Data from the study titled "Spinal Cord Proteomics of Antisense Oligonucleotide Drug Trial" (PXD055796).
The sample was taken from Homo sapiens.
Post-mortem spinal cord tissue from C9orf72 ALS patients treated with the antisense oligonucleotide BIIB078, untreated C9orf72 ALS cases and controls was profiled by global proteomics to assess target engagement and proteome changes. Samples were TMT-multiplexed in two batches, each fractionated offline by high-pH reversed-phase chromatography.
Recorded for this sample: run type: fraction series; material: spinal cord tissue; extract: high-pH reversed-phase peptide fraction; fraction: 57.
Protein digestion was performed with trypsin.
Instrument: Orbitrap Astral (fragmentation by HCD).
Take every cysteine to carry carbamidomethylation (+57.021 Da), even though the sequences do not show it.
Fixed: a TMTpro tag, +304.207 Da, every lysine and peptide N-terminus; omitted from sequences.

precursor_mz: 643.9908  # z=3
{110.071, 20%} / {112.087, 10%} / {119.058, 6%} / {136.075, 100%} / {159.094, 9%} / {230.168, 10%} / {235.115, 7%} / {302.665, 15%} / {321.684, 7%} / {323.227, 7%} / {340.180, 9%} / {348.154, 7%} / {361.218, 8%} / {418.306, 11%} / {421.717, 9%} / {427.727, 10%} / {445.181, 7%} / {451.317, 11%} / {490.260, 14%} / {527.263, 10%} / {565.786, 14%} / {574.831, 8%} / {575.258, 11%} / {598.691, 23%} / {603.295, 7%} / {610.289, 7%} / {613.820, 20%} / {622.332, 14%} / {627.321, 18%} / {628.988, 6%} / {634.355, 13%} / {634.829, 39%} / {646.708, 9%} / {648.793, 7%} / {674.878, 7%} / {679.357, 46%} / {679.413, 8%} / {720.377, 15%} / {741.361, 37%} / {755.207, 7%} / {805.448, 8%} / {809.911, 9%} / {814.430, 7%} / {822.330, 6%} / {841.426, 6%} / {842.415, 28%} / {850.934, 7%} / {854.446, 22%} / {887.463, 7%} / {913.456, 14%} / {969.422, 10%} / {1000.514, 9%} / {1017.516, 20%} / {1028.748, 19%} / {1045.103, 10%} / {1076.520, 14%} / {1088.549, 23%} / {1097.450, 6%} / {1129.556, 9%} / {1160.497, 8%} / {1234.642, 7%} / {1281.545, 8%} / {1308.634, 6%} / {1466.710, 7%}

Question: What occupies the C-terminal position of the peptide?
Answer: R (arginine).

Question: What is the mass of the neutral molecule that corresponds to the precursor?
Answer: Using (m/z − 1.00728) × 3, the mass is 1928.951 Da.

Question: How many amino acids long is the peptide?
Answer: 14 residues.

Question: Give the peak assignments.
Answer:
m/z 361.22: y3 +VSR
m/z 490.26: y4 +E
m/z 627.32: y5 +H
m/z 741.36: y6 +N
m/z 854.45: y7 +L
m/z 427.73: y7²⁺
m/z 1017.52: y8 +Y
m/z 1088.55: y9 +A
m/z 1308.63: y11 +GY
m/z 622.33: b3 +DTT
m/z 679.36: b4 +G
m/z 842.42: b5 +Y
m/z 913.46: b6 +A
m/z 1076.52: b7 +Y
m/z 610.29: y5-NH3
m/z 814.43: a5
m/z 110.07: H immonium
m/z 112.09: R-NH3 immonium
m/z 136.08: Y immonium

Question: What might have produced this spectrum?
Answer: DTTGYAYLNHEVSR (confidence 99%)

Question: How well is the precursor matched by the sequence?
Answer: Against the calculated m/z of 643.9924, the error is -2.4 ppm.

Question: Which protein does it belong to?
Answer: Unconventional myosin-Ia (MYO1A, Q9UBC5), residues 221 to 234.